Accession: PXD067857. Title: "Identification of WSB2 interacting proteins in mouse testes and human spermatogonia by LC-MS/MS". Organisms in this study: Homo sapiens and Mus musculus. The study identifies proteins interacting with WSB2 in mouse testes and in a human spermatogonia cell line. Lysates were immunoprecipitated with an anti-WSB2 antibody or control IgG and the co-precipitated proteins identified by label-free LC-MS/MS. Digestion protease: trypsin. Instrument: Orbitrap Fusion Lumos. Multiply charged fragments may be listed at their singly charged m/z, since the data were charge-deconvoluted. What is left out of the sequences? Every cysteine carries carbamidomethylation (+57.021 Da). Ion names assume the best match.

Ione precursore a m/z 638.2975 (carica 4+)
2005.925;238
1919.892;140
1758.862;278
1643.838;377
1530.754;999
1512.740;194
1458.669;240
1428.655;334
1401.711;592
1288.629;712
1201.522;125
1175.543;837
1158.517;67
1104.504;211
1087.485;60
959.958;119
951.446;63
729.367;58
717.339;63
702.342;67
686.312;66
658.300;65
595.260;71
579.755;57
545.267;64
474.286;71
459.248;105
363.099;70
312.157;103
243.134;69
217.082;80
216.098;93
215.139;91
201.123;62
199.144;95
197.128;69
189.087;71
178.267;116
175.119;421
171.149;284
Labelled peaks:
ion	m/z
y1	175.119
y3	459.248
y5	717.339
y8	1104.504
y9	1175.543
y10	1288.629
y11	1401.711
y12	1530.754
y13	1643.838
y14	1758.862
y15^2	959.958
y16	2005.925
b2	217.082
y8-NH3	1087.485
y9-NH3	1158.517
y9-NH3^2	579.755
y12-H2O	1512.740
y15-NH3^2	951.446
b3-H2O	312.157
a2	189.087
internal TI-H2O	197.128
internal TI	215.139
internal NT	216.098
internal IE	243.134
internal SCD	363.099
Rank 1: DTINTSCDIELLAACREEFHR
Conf.: 99%
Modifications: only the fixed ones
Elemental formula: C105H168N32O38S2
Mass error: -1.2 ppm
Explained intensity: 76%
Cleavages seen: 13 of 20
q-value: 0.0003